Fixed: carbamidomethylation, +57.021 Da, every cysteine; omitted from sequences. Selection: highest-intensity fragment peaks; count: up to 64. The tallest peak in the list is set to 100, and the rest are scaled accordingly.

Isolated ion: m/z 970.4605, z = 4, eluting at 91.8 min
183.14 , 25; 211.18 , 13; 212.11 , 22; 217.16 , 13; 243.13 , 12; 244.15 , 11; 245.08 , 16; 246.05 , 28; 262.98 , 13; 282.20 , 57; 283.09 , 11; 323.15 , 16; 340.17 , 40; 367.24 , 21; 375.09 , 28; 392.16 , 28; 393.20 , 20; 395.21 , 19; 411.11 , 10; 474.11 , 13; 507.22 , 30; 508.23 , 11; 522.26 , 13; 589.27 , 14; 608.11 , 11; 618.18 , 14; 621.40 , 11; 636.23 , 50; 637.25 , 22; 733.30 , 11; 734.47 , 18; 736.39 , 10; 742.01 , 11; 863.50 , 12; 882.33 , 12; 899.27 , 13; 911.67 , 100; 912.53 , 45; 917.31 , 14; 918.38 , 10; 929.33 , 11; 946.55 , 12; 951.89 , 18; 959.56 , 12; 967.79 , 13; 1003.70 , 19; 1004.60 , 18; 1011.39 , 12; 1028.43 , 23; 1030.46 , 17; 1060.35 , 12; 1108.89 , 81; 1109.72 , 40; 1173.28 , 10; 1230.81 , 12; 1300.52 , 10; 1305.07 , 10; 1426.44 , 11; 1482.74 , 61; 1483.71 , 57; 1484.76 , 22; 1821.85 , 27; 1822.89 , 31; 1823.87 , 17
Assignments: 393.20 y3 +FVK, 522.26 y4 +E, 621.40 y5 +V, 734.47 y6 +L, 863.50 y7 +E, 1482.74 y12, 742.01 y12(2+), 1821.85 y15 +PNK, 911.67 y15(2+), 967.79 y16(2+) +I, 1003.70 y17(2+) +A, 1060.35 y18(2+) +I, 1108.89 y19(2+) +P, 1173.28 y20(2+) +E, 1230.81 y21(2+) +D, 1426.44 y24(2+) +PFM(+15.99), 375.09 b3 +MNE, 474.11 b4 +V, 589.27 b5 +D, 736.39 b6 +F, 899.27 b7 +Y, 1028.43 b8 +E, 882.33 b7-NH3, 1011.39 b8-NH3, 246.05 b2 or y2, 1483.71 y12 iso1, 1822.89 y15 iso1
Candidates:
1. MNEVDFYEPFM(+15.99)DEPIAIPNKPYTEEELVEFVK (confidence 0.99)
Modifications: oxidation on M11
Elemental formula: C178H260N36O57S2
Error: +3.5 ppm
Intensity explained: 48%
From protein: Calsequestrin-2 (CASQ2, O14958)
Protein positions: 211-242
Organism: Homo sapiens
Order taken from the database: M1-E3, P9-M11, P18-K20, P21-E25, F30-K32

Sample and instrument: Taxonomy: Homo sapiens. Recorded for this sample: material: skeletal muscle biopsy; clinical group: healthy (no neuromuscular disorder); extract: whole tissue protein lysate, tryptic digest. Protease used: trypsin. MS2 spectra: HCD, acquired on Orbitrap Fusion Lumos. Expect fragment mass errors of up to 0.5 m/z.